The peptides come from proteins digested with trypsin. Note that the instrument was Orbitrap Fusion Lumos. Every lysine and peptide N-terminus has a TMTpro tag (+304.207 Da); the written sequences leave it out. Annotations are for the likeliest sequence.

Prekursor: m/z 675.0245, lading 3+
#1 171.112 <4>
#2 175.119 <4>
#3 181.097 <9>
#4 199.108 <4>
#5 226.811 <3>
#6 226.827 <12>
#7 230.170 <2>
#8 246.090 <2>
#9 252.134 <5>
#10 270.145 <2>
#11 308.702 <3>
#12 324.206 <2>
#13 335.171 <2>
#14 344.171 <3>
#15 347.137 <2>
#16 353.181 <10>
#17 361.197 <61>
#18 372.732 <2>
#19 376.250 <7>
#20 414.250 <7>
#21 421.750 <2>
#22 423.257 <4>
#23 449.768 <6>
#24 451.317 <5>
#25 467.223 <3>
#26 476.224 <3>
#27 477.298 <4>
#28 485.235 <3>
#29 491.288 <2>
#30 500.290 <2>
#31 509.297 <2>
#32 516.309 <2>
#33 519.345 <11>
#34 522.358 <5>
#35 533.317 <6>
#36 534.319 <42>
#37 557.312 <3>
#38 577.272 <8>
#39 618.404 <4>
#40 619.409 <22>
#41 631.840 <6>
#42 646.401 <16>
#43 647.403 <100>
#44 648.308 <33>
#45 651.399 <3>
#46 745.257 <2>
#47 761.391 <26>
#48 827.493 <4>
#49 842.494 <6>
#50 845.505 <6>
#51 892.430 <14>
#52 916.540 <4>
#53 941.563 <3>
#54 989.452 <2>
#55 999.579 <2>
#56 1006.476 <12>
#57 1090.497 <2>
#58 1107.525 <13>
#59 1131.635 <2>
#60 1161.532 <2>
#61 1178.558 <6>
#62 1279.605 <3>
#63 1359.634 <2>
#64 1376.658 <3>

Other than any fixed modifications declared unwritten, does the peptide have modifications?
None to report.

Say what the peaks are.
- y1, 175.119
- y2, 361.197
- y3, 476.224
- y4, 577.272
- y5, 648.308
- y6, 761.391
- y7, 892.430
- y8, 1006.476
- y9, 1107.525
- y10, 1178.558
- y11, 1279.605
- y12, 1376.658
- b1, 376.250
- b2, 477.298
- b3, 534.319
- b4, 647.403
- b6, 845.505
- b7, 916.540
- b9, 1131.635
- y2-NH3, 344.171
- y8-NH3, 989.452
- y9-NH3, 1090.497
- y10-NH3, 1161.532
- y12-NH3, 1359.634
- b3-H2O, 516.309
- b6-H2O, 827.493
- b8-H2O, 999.579
- a4, 619.409
- int GL, 171.112
- int PT-H2O, 181.097
- int PT, 199.108
- int NM, 246.090
- int PTA-H2O, 252.134
- int PTA, 270.145
- int TNM, 347.137
- int PTATN, 485.235

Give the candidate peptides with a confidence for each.
- ATGLPTATNMIATDWR | 99%

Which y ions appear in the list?
y1, y2, y3, y4, y5, y6, y7, y8, y9, y10, y11 and y12.

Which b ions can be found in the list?
b1, b2, b3, b4, b6, b7 and b9.

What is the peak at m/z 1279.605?
m/z 1279.605 is labelled y11, which refers to the last 11 residues (TATNMIATDWR), charge 1+.